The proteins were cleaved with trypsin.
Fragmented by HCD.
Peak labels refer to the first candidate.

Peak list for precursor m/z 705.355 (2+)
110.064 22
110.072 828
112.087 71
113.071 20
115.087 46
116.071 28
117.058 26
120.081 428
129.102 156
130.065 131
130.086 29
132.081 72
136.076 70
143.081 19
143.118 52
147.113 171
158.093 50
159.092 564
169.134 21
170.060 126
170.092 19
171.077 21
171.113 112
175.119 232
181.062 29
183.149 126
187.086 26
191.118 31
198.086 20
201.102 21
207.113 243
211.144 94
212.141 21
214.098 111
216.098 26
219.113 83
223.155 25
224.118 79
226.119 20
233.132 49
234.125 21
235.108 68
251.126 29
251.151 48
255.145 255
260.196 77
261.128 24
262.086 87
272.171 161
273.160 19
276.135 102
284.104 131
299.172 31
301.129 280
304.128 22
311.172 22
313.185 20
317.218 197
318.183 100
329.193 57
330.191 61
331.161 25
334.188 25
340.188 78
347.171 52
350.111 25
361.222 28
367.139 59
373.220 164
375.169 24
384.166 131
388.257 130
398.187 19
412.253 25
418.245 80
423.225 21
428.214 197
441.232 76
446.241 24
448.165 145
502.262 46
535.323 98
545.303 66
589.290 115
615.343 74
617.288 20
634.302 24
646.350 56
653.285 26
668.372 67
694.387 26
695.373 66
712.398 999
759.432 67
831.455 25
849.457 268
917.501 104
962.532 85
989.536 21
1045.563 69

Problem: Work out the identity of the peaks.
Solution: 110.072 -> imm(H), 112.087 -> imm(R-NH3), 158.093 -> y1-NH3+, 159.092 -> imm(W), 175.119 -> y1+, 183.149 -> int(PL-CO), 211.144 -> int(PL), 223.155 -> int(LH-CO), 233.132 -> int(M(+15.99)L-CO), 251.151 -> int(LH), 255.145 -> y2-NH3+, 261.128 -> int(M(+15.99)L), 262.086 -> int(NM(+15.99)), 272.171 -> y2+, 284.104 -> b2-NH3+, 299.172 -> y5-H2O++, 301.129 -> b2+, 340.188 -> int(PLE), 373.220 -> y3+, 375.169 -> int(NM(+15.99)L), 384.166 -> b3-CH4SO+, 398.187 -> b6++, 441.232 -> int(PLET), 448.165 -> b3+, 502.262 -> y4+, 615.343 -> y5+, 694.387 -> y6-H2O+, 695.373 -> y6-NH3+, 712.398 -> y6+, 831.455 -> y7-H2O+, 849.457 -> y7+

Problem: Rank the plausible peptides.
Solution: WNM(+15.99)LHPLETPR
Reliability: high

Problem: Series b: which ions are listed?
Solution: b2, b3 and b6.

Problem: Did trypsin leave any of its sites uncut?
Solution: No, none.

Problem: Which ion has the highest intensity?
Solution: The ion at m/z 712.398 is y6+, corresponding to the last 6 residues (PLETPR), charge 1+.

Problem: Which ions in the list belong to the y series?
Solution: y1, y2, y3, y4, y5, y6 and y7.